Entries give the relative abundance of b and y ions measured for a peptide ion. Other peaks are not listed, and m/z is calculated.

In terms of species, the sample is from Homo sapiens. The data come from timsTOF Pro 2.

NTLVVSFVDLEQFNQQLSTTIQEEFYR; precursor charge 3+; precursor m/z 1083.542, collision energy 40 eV
  329.182=11 "b3"
  338.182=33 "y2"
  428.250=57 "b4"
  485.251=39 "y3"
  492.743=86 "y7^2"
  527.319=26 "b5"
  614.293=42 "y4"
  614.351=29 "b6"
  637.307=26 "y10^2"
  743.336=22 "y5"
  860.488=10 "b8"
  871.394=11 "y6"
  878.929=61 "y14^2"
  952.463=12 "y15^2"
  975.515=11 "b9"
  984.479=22 "y7"
  1016.492=38 "y16^2"
  1081.013=100 "y17^2"
  1085.526=22 "y8"
  1088.599=56 "b10"
  1137.556=42 "y18^2"
  1186.574=11 "y9"
  1217.641=25 "b11"
  1273.606=65 "y10"
  1345.700=10 "b12"
  1361.653=39 "y22^2"
  1386.690=22 "y11"
  1411.188=50 "y23^2"
  1492.768=10 "b13"
  1606.811=27 "b14"
  1642.807=11 "y13"

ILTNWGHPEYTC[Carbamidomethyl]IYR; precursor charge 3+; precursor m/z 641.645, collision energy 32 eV
  338.182=18 "y2"
  451.266=16 "y3"
  611.297=34 "y4"
  619.785=44 "y9^2"
  648.296=39 "y10^2"
  712.345=18 "y5"
  741.335=72 "y11^2"
  798.357=36 "y12^2"
  848.880=100 "y13^2"
  875.408=52 "y6"
  905.422=66 "y14^2"
  1101.503=74 "y8"
  1238.562=16 "y9"
  1295.584=44 "y10"
  1472.663=43 "b12"

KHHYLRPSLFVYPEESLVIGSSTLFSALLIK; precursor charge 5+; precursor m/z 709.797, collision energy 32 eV
  266.161=64 "b2"
  510.280=31 "b8^2"
  566.283=16 "b4"
  644.434=70 "y6"
  689.891=36 "b11^2"
  771.422=100 "b12^2"
  791.503=36 "y7"
  819.949=49 "b13^2"
  948.991=17 "b15^2"
  1049.049=83 "b17^2"
  1349.804=36 "y13"
  1378.774=14 "b11"
  1541.838=36 "b12"

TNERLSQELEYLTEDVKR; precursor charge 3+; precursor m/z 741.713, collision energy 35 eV
  303.214=28 "y2"
  374.203=9 "y6^2"
  402.282=9 "y3"
  415.212=58 "b7^2"
  430.745=42 "y7^2"
  479.733=58 "b8^2"
  512.277=100 "y8^2"
  517.309=50 "y4"
  536.275=43 "b9^2"
  576.798=33 "y9^2"
  600.796=35 "b10^2"
  614.326=33 "b5"
  633.340=50 "y10^2"
  646.352=65 "y5"
  682.328=67 "b11^2"
  701.358=34 "b6"
  747.400=85 "y6"
  789.394=42 "b13^2"
  829.416=19 "b7"
  853.915=56 "b14^2"
  860.484=22 "y7"
  958.459=78 "b8"
  1004.521=49 "y16^2"
  1023.547=39 "y8"
  1071.543=19 "b9"
  1152.589=33 "y9"
  1200.585=29 "b10"
  1265.674=34 "y10"
  1363.649=31 "b11"
  1394.716=18 "y11"

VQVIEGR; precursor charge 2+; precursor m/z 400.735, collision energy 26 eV
  228.134=37 "b2"
  232.140=16 "y2"
  361.183=31 "y3"
  474.267=27 "y4"
  573.336=100 "y5"
  701.394=38 "y6"

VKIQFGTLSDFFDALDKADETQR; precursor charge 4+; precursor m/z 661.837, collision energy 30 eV
  469.313=73 "b4"
  533.268=12 "y4"
  573.791=48 "y10^2"
  631.305=55 "y11^2"
  704.839=52 "y12^2"
  719.332=39 "y6"
  749.882=12 "b13^2"
  835.886=75 "y14^2"
  847.427=24 "y7"
  879.402=100 "y15^2"
  887.535=12 "b8"
  962.454=27 "y8"
  1089.594=12 "b10"

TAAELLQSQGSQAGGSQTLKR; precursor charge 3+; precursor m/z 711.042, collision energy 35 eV
  244.129=11 "b3"
  373.172=52 "b4"
  416.298=14 "y3"
  423.743=52 "y8^2"
  459.262=28 "y9^2"
  486.256=42 "b5"
  517.346=26 "y4"
  566.807=100 "y11^2"
  595.318=44 "y12^2"
  599.340=42 "b6"
  659.347=13 "y13^2"
  702.863=28 "y14^2"
  727.398=29 "b7"
  732.436=35 "y6"
  766.892=11 "y15^2"
  789.458=46 "y7"
  823.434=49 "y16^2"
  846.479=25 "y8"
  879.977=51 "y17^2"
  917.516=36 "y9"
  980.016=40 "y19^2"
  1015.535=12 "y20^2"
  1045.575=41 "y10"
  1189.628=10 "y12"
  1317.687=35 "y13"
  1404.719=13 "y14"

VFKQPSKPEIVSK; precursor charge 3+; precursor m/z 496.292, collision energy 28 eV
  234.145=81 "y2"
  333.213=89 "y3"
  336.700=29 "y6^2"
  492.790=15 "y9^2"
  503.298=74 "b4"
  556.819=61 "y10^2"
  575.340=100 "y5"
  577.832=17 "b10^2"
  600.350=14 "b5"
  620.867=38 "y11^2"
  672.393=90 "y6"
  694.401=36 "y12^2"
  800.488=49 "y7"
  984.572=60 "y9"